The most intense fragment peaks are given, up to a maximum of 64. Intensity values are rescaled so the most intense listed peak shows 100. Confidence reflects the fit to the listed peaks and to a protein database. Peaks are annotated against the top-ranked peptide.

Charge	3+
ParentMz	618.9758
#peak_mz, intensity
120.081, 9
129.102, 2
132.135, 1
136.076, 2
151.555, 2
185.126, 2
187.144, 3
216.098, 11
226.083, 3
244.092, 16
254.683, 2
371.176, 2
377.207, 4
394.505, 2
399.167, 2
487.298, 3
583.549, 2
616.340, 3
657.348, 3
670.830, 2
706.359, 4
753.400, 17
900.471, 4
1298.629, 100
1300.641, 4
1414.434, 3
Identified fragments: y10+ = 1298.629, y6+ = 753.400, b2+ = 244.092, a2+ = 216.098, Imm-F = 120.081, y7+ = 900.471, y11++ = 706.359, y6++ = 377.207, b2-H2O+ = 226.083, y4+ = 487.298, y5+ = 616.340, int. PDW = 399.167
Proposed peptide: NEVTIPDWFHEVVNR, high
Mods: none; Molecular formula: C84H123N23O25; Calculated mass: 1853.9060 Da; Bond coverage: 7 of 14; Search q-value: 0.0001; Precursor neutral mass: 1853.906 Da

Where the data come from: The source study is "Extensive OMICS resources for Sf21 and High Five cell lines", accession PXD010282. The study covers Spodoptera frugiperda and Trichoplusia ni. The sample: strain: High Five; material: cells; extract: tryptic peptides, high pH reversed-phase prefractionated; method: MaxQuant Andromeda peak list, HCD FTMS. Enzyme: trypsin. Processing: isotope clusters collapsed and converted to charge 1; other peaks left as measured.